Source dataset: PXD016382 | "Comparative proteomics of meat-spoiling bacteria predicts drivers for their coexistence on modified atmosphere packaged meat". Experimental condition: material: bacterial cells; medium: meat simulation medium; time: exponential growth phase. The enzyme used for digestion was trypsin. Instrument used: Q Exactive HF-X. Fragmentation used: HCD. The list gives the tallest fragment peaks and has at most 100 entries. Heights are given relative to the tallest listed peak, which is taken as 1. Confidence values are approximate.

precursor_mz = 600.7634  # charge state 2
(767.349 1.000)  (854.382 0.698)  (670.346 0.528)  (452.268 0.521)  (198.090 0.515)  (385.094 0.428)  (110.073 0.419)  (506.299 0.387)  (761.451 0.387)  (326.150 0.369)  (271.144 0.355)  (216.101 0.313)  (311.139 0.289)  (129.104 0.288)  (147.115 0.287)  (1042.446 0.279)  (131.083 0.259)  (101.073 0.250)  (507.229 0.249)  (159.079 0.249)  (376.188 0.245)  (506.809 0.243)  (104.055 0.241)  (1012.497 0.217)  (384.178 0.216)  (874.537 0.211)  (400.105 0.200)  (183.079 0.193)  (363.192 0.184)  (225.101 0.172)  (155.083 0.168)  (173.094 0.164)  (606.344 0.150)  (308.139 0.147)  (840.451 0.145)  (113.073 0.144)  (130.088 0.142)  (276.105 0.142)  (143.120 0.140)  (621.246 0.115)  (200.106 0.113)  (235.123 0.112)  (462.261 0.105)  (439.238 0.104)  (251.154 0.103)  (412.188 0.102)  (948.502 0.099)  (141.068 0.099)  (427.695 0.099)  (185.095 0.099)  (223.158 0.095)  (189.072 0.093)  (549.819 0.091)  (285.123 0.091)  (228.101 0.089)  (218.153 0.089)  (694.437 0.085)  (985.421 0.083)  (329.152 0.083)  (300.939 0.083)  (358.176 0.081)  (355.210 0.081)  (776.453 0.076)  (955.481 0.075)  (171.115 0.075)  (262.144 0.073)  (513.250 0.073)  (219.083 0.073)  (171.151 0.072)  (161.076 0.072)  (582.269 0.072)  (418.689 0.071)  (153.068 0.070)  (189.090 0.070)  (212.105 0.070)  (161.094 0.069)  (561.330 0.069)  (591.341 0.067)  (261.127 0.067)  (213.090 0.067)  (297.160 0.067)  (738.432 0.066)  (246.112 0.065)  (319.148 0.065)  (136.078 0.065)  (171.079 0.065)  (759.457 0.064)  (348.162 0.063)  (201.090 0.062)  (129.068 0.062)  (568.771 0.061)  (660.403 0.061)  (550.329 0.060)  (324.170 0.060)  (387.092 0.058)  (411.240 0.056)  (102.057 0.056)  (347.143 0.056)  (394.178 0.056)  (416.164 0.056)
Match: ASGMSPYMNDK, 0.99
PTMs: none; Molecular formula: C49H77N13O18S2; Monoisotopic mass: 1199.4951 Da; Bonds covered: 8 of 10; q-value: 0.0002; Species: Carnobacterium maltaromaticum; Neutral mass: 1199.512 Da; Order taken from the database: A1-S2, P6-Y7
Fragment matches: {"104.06": "imm. M", "129.10": "y(1)-H2O+", "130.09": "y(1)-NH3+", "131.08": "a(2)+", "136.08": "imm. Y", "141.07": "b(2)-H2O+", "147.12": "y(1)+", "159.08": "b(2)+", "198.09": "b(3)-H2O+", "216.10": "b(3)+", "262.14": "y(2)+", "276.11": "int. SGM", "319.15": "a(4)+", "347.14": "b(4)+", "348.16": "int. SPY", "358.18": "y(3)-H2O+", "376.19": "y(3)+", "384.18": "y(6)++", "416.16": "b(5)-H2O+", "418.69": "y(7)-H2O++", "427.70": "y(7)++", "507.23": "y(4)+", "621.25": "int. PYMND", "767.35": "y(6)+", "854.38": "y(7)+", "985.42": "y(8)+", "1042.45": "y(9)+"}
Probable co-eluting peptide: TSHITVVVSEK, 2+, precursor 600.34. Ions: b(2)+ 189.09, b(3)+ 326.15, y(3)+ 363.19, b(4)+ 439.24, y(4)+ 462.26, y(5)+ 561.33, y(6)+ 660.40, y(7)+ 761.45, y(8)+ 874.54